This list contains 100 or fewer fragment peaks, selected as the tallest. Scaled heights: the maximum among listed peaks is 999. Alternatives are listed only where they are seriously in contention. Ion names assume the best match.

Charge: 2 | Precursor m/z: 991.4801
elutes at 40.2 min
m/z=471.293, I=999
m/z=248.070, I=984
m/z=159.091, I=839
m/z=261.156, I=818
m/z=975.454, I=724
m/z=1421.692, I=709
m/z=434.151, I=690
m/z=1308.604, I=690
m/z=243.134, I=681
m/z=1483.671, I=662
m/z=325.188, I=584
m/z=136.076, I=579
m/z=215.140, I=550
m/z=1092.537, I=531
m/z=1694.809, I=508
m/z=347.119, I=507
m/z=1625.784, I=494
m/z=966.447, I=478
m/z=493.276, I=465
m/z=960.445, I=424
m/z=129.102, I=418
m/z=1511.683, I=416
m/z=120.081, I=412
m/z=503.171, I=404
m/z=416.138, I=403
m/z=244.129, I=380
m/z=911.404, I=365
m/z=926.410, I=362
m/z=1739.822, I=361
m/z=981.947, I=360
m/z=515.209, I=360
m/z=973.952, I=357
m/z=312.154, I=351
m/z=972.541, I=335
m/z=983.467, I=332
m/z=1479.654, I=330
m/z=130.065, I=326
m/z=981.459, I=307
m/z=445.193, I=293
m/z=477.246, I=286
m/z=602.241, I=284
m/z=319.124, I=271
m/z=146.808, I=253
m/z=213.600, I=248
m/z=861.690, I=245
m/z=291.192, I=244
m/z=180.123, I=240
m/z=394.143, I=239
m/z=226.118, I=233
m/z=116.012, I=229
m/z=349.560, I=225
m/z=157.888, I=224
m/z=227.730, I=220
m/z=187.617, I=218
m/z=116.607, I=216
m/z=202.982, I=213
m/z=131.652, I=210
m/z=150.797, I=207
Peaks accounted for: y2 +NK 261.16, y4 +PL 471.29, y11 1308.60, y12 +L 1421.69, y14 +GF 1625.78, y15 +N 1739.82, b2 +IE 243.13, y1-H2O 129.10, y2-NH3 244.13, a2 215.14, int. PLN 325.19, immonium F 120.08, immonium Y 136.08
Top hit: IENGFLSESTFTYPLNK, carrying a sodium ion in place of a proton (+21.982 Da) at an undetermined site, probability 40%; another sequence or form, probability 60%

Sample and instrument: Protein digestion was performed with trypsin. Recorded on Q Exactive.